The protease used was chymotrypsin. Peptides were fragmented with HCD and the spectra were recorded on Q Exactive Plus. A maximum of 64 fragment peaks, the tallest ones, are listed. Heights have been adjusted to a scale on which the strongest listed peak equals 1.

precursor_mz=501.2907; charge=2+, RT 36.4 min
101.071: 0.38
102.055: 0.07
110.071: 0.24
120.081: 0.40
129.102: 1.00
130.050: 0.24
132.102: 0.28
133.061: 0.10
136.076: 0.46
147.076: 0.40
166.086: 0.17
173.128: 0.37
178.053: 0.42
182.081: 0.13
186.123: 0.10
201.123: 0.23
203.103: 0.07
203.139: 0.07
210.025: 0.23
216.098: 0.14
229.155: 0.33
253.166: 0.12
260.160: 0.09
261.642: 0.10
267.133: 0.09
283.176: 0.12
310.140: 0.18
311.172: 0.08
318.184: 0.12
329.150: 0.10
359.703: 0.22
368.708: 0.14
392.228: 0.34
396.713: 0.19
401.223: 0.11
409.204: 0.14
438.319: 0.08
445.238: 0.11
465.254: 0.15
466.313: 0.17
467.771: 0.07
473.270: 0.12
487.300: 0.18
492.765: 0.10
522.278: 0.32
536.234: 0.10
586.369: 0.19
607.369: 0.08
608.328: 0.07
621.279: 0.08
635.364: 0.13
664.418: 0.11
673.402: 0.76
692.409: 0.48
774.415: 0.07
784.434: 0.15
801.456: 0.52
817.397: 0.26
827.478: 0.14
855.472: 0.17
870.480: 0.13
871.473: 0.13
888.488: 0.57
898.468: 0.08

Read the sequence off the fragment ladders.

Precursor (2+) at m/z 501.2907: neutral mass 1000.567 Da.

Reading the y ions from the C-terminus, with water plus a proton (19.018) as the start:
y1 132.102: +113.084 = L/I
y2 203.139: +71.037 = A
y4 487.300: +284.161 = possibly Q + R (order not shown)
y5 586.369: +99.069 = V
y6 673.402: +87.033 = S
y7 801.456: +128.054 = Q
y8 888.488: +87.032 = S
The gap from the last y ion to the whole peptide (MH+) is 113.09, which corresponds to L/I

With a proton (1.007) as the starting point, the b ladder from the N-terminus reads:
b2 201.123: +200.116 = possibly L/I + S, or T + V (order not shown)
b 870.480: +669.357 = a gap that this step does not resolve
From the final b ion to the full peptide (MH+, water subtracted): 113.08 = L/I

Combined: LSQSV[284.161 Da]AL. These steps give only the mass of each gap. Mass does not tell L from I, so L stands for either.

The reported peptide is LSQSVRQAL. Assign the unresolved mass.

The gap of 284.161 is RQ, calculated 284.160.
Peptide mass: 1000.567 Da (calculated).

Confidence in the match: secure, 99%
What each peak is: Q immonium (101.071), y1 (132.102), a2 (173.128), b2 (201.123), y2 (203.139), b3-H2O (311.172), y7-H2O 2+ (392.228), y4 (487.300), y5 (586.369), y6 (673.402), y7-NH3 (784.434), y7 (801.456), b8 (870.480), y8-NH3 (871.473), y8 (888.488)